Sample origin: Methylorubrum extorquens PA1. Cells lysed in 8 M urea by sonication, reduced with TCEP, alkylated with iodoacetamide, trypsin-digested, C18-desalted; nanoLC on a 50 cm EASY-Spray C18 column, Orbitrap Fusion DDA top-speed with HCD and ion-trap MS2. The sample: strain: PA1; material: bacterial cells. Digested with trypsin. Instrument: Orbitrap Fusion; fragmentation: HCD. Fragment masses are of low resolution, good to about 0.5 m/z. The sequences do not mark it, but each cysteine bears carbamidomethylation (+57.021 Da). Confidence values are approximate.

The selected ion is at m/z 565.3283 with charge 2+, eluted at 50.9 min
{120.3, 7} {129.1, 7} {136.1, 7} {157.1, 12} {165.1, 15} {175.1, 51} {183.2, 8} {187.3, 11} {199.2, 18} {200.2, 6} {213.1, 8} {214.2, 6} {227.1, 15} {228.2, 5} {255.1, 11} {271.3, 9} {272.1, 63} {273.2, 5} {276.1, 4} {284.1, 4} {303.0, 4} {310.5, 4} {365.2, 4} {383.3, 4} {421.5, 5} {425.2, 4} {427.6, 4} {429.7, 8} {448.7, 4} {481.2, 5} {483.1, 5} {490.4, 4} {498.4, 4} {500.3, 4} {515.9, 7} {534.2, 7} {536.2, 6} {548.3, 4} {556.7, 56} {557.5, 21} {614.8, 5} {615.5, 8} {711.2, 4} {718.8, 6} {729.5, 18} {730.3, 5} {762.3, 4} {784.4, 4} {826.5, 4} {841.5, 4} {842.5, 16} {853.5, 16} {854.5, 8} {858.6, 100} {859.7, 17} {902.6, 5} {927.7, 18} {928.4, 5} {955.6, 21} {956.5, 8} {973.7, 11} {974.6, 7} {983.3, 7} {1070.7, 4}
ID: RDPFVNILR (0.99)
Formula: C51H84N16O13 | Monoisotopic mass: 1128.6404 Da | Intensity explained: 61% | Bonds covered: 6 of 8 | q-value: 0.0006 | Residues the ladder does not order: P3-V5
Interpreted peaks: {"175.1": "y(1)", "858.6": "y(7)", "973.7": "y(8)", "272.1": "b(2)", "615.5": "b(5)", "729.5": "b(6)", "842.5": "b(7)", "955.6": "b(8)", "157.1": "y(1)-H2O", "271.3": "y(2)-NH3", "383.3": "y(3)-H2O", "841.5": "y(7)-NH3", "255.1": "b(2)-NH3", "129.1": "a(1)", "927.7": "a(8)", "556.7": "parent-H2O++", "120.3": "imm(F)", "730.3": "b(6) isotope", "859.7": "y(7) isotope", "956.5": "b(8) isotope", "974.6": "y(8) isotope"}